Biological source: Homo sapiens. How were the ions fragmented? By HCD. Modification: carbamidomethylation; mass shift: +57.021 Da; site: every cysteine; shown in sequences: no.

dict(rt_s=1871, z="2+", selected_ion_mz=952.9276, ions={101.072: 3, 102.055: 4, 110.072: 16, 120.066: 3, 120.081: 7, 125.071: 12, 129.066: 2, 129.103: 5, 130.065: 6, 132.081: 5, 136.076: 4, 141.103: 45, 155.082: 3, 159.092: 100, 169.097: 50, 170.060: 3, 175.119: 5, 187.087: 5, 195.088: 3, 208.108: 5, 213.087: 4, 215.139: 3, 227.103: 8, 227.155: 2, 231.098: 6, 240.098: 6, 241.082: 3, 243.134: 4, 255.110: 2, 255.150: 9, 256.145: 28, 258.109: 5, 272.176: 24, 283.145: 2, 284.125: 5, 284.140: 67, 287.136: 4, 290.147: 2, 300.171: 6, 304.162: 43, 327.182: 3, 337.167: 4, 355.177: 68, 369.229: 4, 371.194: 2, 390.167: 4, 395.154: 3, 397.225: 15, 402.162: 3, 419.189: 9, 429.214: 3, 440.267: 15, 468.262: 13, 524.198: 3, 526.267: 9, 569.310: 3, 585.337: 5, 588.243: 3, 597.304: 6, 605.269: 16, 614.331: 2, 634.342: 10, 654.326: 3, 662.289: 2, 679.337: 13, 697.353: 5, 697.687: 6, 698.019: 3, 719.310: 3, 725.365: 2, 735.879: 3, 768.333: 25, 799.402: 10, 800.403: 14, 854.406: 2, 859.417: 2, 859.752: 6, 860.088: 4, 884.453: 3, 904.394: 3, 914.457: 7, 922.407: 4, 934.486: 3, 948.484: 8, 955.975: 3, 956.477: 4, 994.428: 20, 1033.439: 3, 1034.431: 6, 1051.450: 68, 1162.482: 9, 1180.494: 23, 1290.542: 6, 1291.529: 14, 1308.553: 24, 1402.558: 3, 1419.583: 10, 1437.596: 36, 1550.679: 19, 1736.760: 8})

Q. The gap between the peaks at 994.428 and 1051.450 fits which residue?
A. The difference is 57.022, which corresponds to glycine (G), residue mass 57.021.

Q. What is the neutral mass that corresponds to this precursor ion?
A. M = (m/z − 1.00728) × 2 = 1903.841 Da.

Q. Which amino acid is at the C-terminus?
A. That is glutamate (E).

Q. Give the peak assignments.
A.
159.092  W immonium
1051.450  y8
355.177  b3
284.140  internal-PW
169.097  b2
141.103  a2
304.162  y2
1437.596  y11
256.145  internal-PW-CO
768.333  y5
272.176  internal-WI-CO
1308.553  y10
1180.494  y9
994.428  y7
1550.679  y12
605.269  y4
440.267  a4
397.225  internal-PWI
1291.529  y10-NH3
468.262  b4
1419.583  y11-H2O
526.267  internal-PWIE
419.189  y3
1162.482  y9-H2O
1736.760  y13
227.103  internal-PE
240.098  internal-EQ-H2O
597.304  b5
300.171  internal-WI
1290.542  y10-H2O
1034.431  y8-NH3
284.125  internal-EGP
258.109  internal-EQ
243.134  internal-IE
337.167  b3-H2O
287.136  y2-NH3
390.167  internal-PEY
102.055  E immonium
136.076  Y immonium
215.139  internal-IE-CO
429.214  internal-WIE
327.182  a3
588.243  y4-NH3
1033.439  y8-H2O
155.082  internal-GP
569.310  a5
101.072  Q immonium
402.162  y3-NH3
654.326  internal-PWIEQ
725.365  b6
371.194  internal-IEQ
854.406  b7

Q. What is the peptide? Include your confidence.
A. APWIEQEGPEYWDRE
P(correct): 99%

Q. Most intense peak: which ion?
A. What appears at m/z 159.092 is W immonium, namely the immonium ion of tryptophan.

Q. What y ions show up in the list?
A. y2, y3, y4, y5, y7, y8, y9, y10, y11, y12 and y13.

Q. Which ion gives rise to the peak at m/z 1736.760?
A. The identity of the m/z 1736.760 peak is y13: the last 13 residues (WIEQEGPEYWDRE), charge 1+.